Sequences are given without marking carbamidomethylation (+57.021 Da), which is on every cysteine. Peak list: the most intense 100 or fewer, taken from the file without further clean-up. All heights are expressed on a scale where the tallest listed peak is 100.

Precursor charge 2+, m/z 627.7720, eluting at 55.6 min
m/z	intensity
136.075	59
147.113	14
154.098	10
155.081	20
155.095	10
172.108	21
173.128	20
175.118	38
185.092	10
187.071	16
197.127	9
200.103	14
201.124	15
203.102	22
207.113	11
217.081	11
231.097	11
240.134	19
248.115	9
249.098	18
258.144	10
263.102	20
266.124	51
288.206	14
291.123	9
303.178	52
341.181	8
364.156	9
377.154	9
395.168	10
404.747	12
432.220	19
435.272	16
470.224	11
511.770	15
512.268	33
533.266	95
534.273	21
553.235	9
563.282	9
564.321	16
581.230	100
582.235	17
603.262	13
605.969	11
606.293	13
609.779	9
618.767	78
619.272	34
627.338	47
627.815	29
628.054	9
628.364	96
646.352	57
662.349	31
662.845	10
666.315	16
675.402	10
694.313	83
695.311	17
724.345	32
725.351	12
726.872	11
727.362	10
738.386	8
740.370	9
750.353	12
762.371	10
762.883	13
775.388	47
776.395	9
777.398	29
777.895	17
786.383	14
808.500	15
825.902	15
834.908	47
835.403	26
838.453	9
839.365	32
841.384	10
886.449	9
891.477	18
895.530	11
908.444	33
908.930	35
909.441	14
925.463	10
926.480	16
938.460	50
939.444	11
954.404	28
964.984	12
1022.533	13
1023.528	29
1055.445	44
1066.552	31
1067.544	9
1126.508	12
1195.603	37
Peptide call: QATDDCEFLR - very strong
PTMs: only the fixed ones
Formula: C51H79N15O20S
Calculated monoisotopic mass: 1253.5347 Da
Intensity explained: 16%
Cleavages seen: 8 of 9
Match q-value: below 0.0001
Precursor neutral mass: 1253.529 Da
Residues whose order the peaks leave open: Q1-A2
Explained peaks: 172.108 [a2], 175.118 [y1], 200.103 [b2], 288.206 [y2], 435.272 [y3], 564.321 [y4], 618.767 [p-H2O++], 619.272 [p-H2O++ M+1], 724.345 [y5], 725.351 [y5 M+1], 839.365 [y6], 954.404 [y7], 1055.445 [y8]
Probable second peptide in the scan: HQEGEIFDTEKEKYEITEQR/4 at m/z 628.05, with 266.124 [b2], 303.178 [y2], 395.168 [b3], 432.220 [y3], 533.266 [y4], 581.230 [b5], 646.352 [y5], 694.313 [b6], 841.384 [b7], 938.460 [y7], 1066.552 [y8], 1195.603 [y9]

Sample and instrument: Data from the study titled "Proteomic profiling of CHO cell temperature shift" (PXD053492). Organism: Cricetulus griseus. Proteins were proteolysed with trypsin. Run on Orbitrap Eclipse, fragmented with HCD.